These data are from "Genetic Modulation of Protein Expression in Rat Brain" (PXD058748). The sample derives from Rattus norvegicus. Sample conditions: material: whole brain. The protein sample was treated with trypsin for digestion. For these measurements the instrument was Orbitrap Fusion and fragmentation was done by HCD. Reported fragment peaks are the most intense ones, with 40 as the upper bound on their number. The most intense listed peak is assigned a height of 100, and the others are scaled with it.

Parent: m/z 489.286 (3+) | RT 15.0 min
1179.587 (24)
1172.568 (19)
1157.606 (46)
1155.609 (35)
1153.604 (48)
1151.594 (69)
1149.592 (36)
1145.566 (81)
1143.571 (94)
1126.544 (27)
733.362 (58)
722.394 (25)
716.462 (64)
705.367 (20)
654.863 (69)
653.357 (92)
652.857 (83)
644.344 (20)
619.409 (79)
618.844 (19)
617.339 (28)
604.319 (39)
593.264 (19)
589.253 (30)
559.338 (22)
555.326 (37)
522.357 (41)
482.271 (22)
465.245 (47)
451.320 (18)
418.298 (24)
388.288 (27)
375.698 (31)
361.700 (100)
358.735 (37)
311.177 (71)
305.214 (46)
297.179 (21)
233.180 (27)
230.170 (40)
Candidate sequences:
#1 (+304.21)-C(+57.02)REPPK(+304.21)A | 0.99
PTMs: a TMTpro tag on the N-terminus, carbamidomethylation on C1 and a TMTpro tag on K6; Theoretical neutral mass: 1464.8368 Da; Share of listed intensity explained: 31%; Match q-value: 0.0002; Protein: Probable proton-coupled zinc antiporter SLC30A3 (Slc30a3, Q6QIX3); Observed mass: 1464.836 Da; Residues whose order the peaks leave open: K6-A7
What each peak is: [(619.409, "y3"), (311.177, "b2(2+)"), (716.462, "y4"), (733.362, "b3-NH3"), (465.245, "b1"), (305.214, "cleaved tag"), (522.357, "y2"), (604.319, "b2-NH3"), (358.735, "y4(2+)"), (375.698, "b3(2+)"), (722.394, "a3")]